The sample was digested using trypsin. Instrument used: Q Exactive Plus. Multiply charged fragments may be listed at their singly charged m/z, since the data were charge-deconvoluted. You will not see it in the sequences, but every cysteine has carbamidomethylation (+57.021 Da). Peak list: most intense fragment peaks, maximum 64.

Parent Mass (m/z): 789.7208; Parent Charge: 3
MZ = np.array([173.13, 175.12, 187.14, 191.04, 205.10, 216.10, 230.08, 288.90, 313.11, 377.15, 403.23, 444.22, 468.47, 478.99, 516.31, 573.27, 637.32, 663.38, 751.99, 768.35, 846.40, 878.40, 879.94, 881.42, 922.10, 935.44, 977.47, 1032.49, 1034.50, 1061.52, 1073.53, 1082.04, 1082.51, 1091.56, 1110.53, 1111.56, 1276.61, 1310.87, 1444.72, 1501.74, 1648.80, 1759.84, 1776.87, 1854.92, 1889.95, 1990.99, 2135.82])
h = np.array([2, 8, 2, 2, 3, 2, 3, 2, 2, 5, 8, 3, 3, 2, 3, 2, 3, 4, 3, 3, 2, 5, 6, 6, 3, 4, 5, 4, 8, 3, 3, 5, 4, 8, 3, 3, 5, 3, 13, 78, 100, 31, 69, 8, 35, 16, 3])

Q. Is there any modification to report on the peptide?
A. No modification to report.

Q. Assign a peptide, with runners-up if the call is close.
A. FGGDTLQFGPTFNARPEELDR
How sure: firm, 99%
Not ruled out: -

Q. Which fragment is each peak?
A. y_1 = 175.12 | b_2 = 205.10 | b_4 = 377.15 | y_3 = 403.23 | b_6-H2O = 573.27 | y_15-H2O(2+) = 879.94 | y_19(2+) = 1082.04 | y_9-NH3 = 1082.51 | y_20(2+) = 1110.53 | y_12 = 1444.72 | y_13 = 1501.74 | y_14 = 1648.80 | y_15-NH3 = 1759.84 | y_15 = 1776.87 | y_16 = 1889.95 | y_17 = 1990.99

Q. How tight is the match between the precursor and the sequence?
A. The calculated m/z is 789.7170, so the error is +4.8 ppm.

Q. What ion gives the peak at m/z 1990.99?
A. What appears at m/z 1990.99 is y_17, namely the last 17 residues (TLQFGPTFNARPEELDR), charge 1+.

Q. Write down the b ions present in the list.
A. b2 and b4.